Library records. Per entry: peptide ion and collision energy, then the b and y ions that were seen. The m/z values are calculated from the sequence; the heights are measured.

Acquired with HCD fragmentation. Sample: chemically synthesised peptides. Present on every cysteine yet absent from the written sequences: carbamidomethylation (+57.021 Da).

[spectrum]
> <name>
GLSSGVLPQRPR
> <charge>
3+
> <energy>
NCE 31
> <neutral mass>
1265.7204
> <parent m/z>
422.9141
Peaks
mz:171.113 int:133 [b2]
mz:175.119 int:35 [y1]
mz:258.145 int:25 [b3]
mz:272.172 int:44 [y2]
mz:327.196 int:112 [y5++]
mz:345.177 int:3 [b4]
mz:383.738 int:84 [y6++]
mz:433.272 int:55 [y7++]
mz:461.783 int:269 [y8++]
mz:498.285 int:5 [b10++]
mz:505.299 int:286 [y9++]
mz:548.815 int:999 [y10++]
mz:556.331 int:8 [y4]
mz:653.384 int:119 [y5]
mz:711.404 int:2 [b8]
mz:766.468 int:26 [y6]

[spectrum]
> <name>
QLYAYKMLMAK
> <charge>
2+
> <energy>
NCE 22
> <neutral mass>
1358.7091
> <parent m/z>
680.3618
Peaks
mz:147.113 int:163 [y1]
mz:218.150 int:251 [y2]
mz:242.150 int:538 [b2]
mz:349.190 int:123 [y3]
mz:405.213 int:227 [b3]
mz:462.274 int:63 [y4]
mz:476.250 int:92 [b4]
mz:559.790 int:518 [y9++]
mz:593.315 int:223 [y5]
mz:607.309 int:76 [b10++]
mz:616.333 int:157 [y10++]
mz:639.314 int:105 [b5]
mz:721.410 int:174 [y6]
mz:767.409 int:40 [b6]
mz:884.473 int:308 [y7]
mz:955.510 int:446 [y8]
mz:1011.533 int:75 [b8]
mz:1118.574 int:999 [y9]
mz:1142.574 int:59 [b9]
mz:1213.611 int:117 [b10]
mz:1231.658 int:72 [y10]

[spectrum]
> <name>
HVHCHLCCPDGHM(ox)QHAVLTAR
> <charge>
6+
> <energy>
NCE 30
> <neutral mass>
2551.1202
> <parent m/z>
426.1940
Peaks
mz:175.119 int:420 [y1]
mz:237.135 int:278 [b2]
mz:246.156 int:355 [y2]
mz:267.616 int:38 [b4++]
mz:336.145 int:614 [b5++]
mz:347.204 int:743 [y3]
mz:374.194 int:35 [b3]
mz:384.230 int:60 [y7++]
mz:392.687 int:361 [b6++]
mz:412.880 int:39 [y11+++]
mz:460.288 int:999 [y4]
mz:472.703 int:332 [b7++]
mz:483.574 int:131 [y13+++]
mz:504.201 int:52 [b12+++]
mz:521.777 int:117 [y9++]
mz:534.224 int:65 [b4]
mz:552.718 int:132 [b8++]
mz:553.213 int:185 [b13+++]
mz:559.356 int:467 [y5]
mz:618.817 int:41 [y11++]
mz:630.393 int:263 [y6]
mz:641.585 int:104 [b15+++]
mz:658.758 int:107 [b10++]
mz:671.283 int:217 [b5]
mz:676.330 int:123 [y12++]
mz:687.268 int:48 [b11++]
mz:767.452 int:113 [y7]
mz:784.367 int:63 [b6]

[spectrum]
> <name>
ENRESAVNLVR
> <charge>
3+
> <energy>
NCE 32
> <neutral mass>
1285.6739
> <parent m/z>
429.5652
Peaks
mz:175.119 int:232 [y1]
mz:194.139 int:5 [y3++]
mz:265.122 int:3 [b4++]
mz:274.187 int:197 [y2]
mz:300.695 int:5 [y5++]
mz:308.638 int:6 [b5++]
mz:344.156 int:12 [b6++]
mz:387.271 int:260 [y3]
mz:400.194 int:36 [b3]
mz:501.314 int:999 [y4]
mz:522.301 int:21 [y9++]
mz:579.323 int:43 [y10++]
mz:600.383 int:196 [y5]
mz:616.269 int:127 [b5]
mz:671.420 int:30 [y6]
mz:687.306 int:528 [b6]
mz:786.374 int:62 [b7]

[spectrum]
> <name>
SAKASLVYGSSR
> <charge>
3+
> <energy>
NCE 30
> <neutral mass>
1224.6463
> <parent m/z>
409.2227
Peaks
mz:159.076 int:13 [b2]
mz:175.119 int:89 [y1]
mz:262.151 int:36 [y2]
mz:285.138 int:75 [y5++]
mz:287.171 int:24 [b3]
mz:349.183 int:134 [y3]
mz:358.208 int:44 [b4]
mz:406.204 int:999 [y4]
mz:445.241 int:86 [b5]
mz:558.325 int:481 [b6]
mz:569.268 int:986 [y5]
mz:657.393 int:154 [b7]
mz:668.336 int:46 [y6]

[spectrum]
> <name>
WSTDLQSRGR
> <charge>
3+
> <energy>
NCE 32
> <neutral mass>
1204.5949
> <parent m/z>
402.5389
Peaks
mz:175.119 int:192 [y1]
mz:232.140 int:68 [y2]
mz:238.140 int:41 [y4++]
mz:274.119 int:13 [b2]
mz:302.170 int:67 [y5++]
mz:358.712 int:796 [y6++]
mz:388.242 int:8 [y3]
mz:416.225 int:286 [y7++]
mz:466.749 int:365 [y8++]
mz:475.274 int:34 [y4]
mz:510.265 int:999 [y9++]
mz:516.249 int:11 [b9++]
mz:603.332 int:28 [y5]
mz:716.416 int:12 [y6]
mz:831.443 int:17 [y7]